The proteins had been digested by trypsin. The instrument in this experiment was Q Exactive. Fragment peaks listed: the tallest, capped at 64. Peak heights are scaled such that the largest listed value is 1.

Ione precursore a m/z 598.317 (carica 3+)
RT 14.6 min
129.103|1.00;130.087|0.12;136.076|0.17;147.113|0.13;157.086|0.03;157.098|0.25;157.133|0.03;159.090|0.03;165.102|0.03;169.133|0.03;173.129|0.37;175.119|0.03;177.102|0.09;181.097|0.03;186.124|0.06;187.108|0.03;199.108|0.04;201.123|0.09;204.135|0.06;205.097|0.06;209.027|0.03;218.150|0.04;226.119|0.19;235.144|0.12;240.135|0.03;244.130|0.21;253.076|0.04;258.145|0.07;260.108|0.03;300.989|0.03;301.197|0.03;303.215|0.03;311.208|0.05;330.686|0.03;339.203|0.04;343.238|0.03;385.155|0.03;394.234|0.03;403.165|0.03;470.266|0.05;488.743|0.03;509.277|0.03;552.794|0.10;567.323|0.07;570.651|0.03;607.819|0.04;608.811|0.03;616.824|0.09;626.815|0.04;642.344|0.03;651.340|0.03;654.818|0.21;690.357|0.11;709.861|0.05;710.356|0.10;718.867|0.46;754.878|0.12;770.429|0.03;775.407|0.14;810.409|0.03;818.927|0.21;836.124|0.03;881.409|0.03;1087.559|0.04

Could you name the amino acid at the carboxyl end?
Lysine, K.

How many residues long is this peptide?
The peptide is 17 residues long.

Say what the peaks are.
147.11 [y1], 303.22 [y2], 301.20 [y5++], 394.23 [y7++], 509.28 [y9++], 552.79 [y10++], 616.82 [y11++], 690.36 [y12++], 718.87 [y13++], 775.41 [y14++], 818.93 [y15++], 157.10 [b2], 244.13 [b3], 130.09 [y1-NH3], 770.43 [y7-NH3], 1087.56 [y10-NH3], 607.82 [y11-H2O++], 709.86 [y13-H2O++], 710.36 [y13-NH3++], 810.41 [y15-NH3++], 226.12 [b3-H2O], 339.20 [b4-H2O], 129.10 [a2], 173.13 [internal SL-CO], 177.10 [internal GF-CO], 187.11 [internal VS], 201.12 [internal SL], 205.10 [internal GF], 240.14 [internal SLG-H2O], 258.15 [internal SLG]

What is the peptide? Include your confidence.
1. GVSLGFQSTEGEAARRK (prob. 0.99)

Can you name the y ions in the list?
y1, y2, y5, y7, y9, y10, y11, y12, y13, y14 and y15.

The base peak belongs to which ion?
Ion a2 is the peak at m/z 129.103: the first 2 residues (GV), charge 1+, minus CO.

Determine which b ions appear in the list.
b2 and b3.

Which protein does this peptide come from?
Negative regulator of genetic competence ClpC/MecB (clpC, A0A0K2GD33), residues 665 to 681.